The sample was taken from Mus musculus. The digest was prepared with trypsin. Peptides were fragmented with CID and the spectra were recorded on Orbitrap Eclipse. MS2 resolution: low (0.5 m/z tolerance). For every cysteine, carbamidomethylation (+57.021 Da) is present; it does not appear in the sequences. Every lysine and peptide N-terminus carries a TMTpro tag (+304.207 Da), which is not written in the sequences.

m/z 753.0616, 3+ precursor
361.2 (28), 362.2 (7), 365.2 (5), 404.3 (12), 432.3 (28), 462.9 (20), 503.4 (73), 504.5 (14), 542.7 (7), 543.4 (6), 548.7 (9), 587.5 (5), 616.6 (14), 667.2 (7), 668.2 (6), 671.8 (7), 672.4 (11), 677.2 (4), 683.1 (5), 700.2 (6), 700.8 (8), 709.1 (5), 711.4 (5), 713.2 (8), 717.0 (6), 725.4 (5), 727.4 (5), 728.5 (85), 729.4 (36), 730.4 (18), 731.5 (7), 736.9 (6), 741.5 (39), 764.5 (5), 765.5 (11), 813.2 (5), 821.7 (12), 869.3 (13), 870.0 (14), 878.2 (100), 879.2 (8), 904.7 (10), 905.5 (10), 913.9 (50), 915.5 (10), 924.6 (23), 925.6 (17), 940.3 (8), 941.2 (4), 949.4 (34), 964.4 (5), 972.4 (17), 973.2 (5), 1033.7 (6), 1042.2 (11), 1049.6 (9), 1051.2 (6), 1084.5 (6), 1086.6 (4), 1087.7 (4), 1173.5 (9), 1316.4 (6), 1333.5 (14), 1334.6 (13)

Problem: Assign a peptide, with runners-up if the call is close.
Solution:
- VVPQPVCSNGGQNLAAGER (confident)

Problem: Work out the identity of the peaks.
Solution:
- y3, 361.2
- y3 13C, 362.2
- b1, 404.3
- y4, 432.3
- b6²⁺, 462.9
- b2, 503.4
- b2 13C, 504.5
- y12²⁺, 587.5
- y13²⁺, 667.2
- b10²⁺, 671.8
- b4-NH3, 711.4
- y14²⁺, 717.0
- b4, 728.5
- b4 13C, 729.4
- y7, 730.4
- y7 13C, 731.5
- b12²⁺, 764.5
- y15²⁺, 765.5
- b13²⁺, 821.7
- b14²⁺ or y17²⁺, 878.2
- b15-H2O²⁺, 904.7
- b15²⁺, 913.9
- y9, 915.5
- b6, 924.6
- b6 13C, 925.6
- b16²⁺, 949.4
- y10, 972.4
- b18²⁺, 1042.2
- b7, 1084.5
- y11, 1086.6
- y12, 1173.5
- y13, 1333.5
- y13 13C, 1334.6

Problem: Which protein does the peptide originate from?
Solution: Cyclic nucleotide-gated channel beta-1 (Cngb1, E1AZ71), residues 145 to 163.

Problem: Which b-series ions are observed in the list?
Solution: b1, b2, b4, b6, b7, b10, b12, b13, b15, b16 and b18.

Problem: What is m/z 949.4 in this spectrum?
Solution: The ion at m/z 949.4 is b16²⁺, corresponding to the first 16 residues (VVPQPVCSNGGQNLAA), charge 2+.

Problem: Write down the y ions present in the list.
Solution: y3, y4, y7, y9, y10, y11, y12, y13, y14 and y15.